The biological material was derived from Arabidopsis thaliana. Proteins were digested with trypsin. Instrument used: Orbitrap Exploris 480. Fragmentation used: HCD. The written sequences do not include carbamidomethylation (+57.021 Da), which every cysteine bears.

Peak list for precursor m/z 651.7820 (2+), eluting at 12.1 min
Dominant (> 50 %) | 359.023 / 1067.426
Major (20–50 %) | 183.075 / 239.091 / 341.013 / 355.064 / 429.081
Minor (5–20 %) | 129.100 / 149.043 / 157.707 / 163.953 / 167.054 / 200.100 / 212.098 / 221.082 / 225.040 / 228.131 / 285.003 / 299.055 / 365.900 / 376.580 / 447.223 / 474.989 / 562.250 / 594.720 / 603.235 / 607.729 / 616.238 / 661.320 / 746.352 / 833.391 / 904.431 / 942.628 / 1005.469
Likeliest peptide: [-17.0265]-QANFEEGPDQGK, probability 60%
Neutral mass: 1301.549 Da
Fragment ions: 183.075 (b2+); 447.223 (y4+)